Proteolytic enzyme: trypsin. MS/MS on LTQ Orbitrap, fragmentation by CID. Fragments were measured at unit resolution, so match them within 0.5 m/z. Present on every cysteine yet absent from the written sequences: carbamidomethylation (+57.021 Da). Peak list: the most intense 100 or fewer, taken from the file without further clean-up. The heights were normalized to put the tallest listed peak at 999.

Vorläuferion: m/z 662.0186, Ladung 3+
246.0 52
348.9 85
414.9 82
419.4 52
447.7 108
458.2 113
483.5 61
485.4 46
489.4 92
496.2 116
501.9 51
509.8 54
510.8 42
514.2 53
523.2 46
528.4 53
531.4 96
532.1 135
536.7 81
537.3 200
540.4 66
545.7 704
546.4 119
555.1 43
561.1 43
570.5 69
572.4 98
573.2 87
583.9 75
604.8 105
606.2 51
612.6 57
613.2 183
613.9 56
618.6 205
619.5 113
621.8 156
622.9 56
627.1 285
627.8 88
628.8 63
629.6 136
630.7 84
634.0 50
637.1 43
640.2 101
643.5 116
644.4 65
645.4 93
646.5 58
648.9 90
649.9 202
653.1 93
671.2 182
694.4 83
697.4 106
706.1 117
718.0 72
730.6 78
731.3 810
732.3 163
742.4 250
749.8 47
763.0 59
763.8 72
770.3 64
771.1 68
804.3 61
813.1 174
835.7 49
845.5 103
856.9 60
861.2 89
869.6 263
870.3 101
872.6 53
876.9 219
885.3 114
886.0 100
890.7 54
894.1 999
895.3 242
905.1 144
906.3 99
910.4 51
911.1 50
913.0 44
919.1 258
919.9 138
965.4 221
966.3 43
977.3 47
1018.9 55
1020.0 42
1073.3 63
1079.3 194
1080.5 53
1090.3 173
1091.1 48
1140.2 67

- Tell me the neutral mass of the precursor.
  1983.034 Da, which is the difference m/z − 1.00728 multiplied by 3.

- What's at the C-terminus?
  Lysine, written K.

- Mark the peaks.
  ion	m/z
y2	246.0
y8 2+	447.7
y4	458.2
b10 2+	545.7
y11 2+	621.8
b11 2+	627.1
b6-H2O	653.1
b6	671.2
b13 2+	706.1
y7	731.3
y7 13C	732.3
b7	742.4
b14 2+	763.8
b15 2+	813.1
y8	894.1
b8	905.1
b17 2+	919.1
y9	965.4
y9 13C	966.3
y10	1079.3
b10	1090.3
b10 13C	1091.1

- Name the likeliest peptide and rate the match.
  VSKENIAYNAYASDVIVK
Probability: 99%

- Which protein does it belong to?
  Ribosomal protein L11 methyltransferase (prmA, A0A2T5IKE9), residues 213 to 230.

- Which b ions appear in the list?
  b6, b7, b8, b10, b11, b13, b14, b15 and b17.

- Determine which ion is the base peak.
  The signal at m/z 894.1 corresponds to y8, namely the last 8 residues (YASDVIVK), charge 1+.

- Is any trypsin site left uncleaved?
  Count: 1. Location: after K3.